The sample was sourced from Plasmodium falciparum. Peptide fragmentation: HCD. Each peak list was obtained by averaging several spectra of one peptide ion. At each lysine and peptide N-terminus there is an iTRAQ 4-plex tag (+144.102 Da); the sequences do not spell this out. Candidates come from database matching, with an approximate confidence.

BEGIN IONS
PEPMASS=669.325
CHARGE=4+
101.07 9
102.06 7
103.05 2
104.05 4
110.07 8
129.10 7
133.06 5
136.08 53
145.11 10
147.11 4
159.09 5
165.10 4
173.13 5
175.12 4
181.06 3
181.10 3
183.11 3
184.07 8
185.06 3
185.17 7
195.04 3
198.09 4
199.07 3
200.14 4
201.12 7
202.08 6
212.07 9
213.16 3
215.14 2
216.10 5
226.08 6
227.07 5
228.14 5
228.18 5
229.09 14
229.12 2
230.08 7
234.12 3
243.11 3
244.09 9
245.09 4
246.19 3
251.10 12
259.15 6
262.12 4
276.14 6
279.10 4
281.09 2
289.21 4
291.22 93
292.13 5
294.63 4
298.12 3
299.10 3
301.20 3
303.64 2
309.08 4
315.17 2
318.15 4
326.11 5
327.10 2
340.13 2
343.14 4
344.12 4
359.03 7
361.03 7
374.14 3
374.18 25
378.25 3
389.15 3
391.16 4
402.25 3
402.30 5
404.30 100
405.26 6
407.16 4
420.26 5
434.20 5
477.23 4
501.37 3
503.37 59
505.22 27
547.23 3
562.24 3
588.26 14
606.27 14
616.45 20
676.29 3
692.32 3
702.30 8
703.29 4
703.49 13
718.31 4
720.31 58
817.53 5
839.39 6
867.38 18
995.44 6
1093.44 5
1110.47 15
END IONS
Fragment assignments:
101.07	Q immonium
104.05	M immonium
136.08	Y immonium
145.11	tag ion
173.13	internal SL-CO
183.11	internal SL-H2O
184.07	internal NS-H2O
185.17	internal LV-CO
198.09	internal TN-H2O
201.12	internal SL
202.08	internal NS
213.16	internal LV
216.10	internal TN
229.09	internal NN
234.12	internal NF-CO
243.11	internal QN
244.09	internal QD
245.09	internal QD 13C
251.10	internal DY-CO
259.15	b(1)
262.12	internal NF
276.14	internal FQ
279.10	internal DY
291.22	y(1)
292.13	internal YQ
315.17	internal NSL
343.14	internal NNN
374.18	b(2)
391.16	internal FQD
404.30	y(2)
407.16	internal QDY
477.23	a(3)
503.37	y(3)
505.22	b(3)
588.26	b(4)-H2O
606.27	b(4)
616.45	y(4)
692.32	a(5)
702.30	b(5)-H2O
703.49	y(5)
720.31	b(5)
817.53	y(6)
839.39	a(6)
867.38	b(6)
995.44	b(7)
1093.44	b(8)-NH3
1110.47	b(8)
Candidate: NDMTNFQDYQNNNNNSLVLK
Estimated probability: 0.99
Calculated mass: 2673.2697 Da
Intensity explained: 76%
Protein's organism: Plasmodium falciparum
Residues the ladder does not order: Y9-N14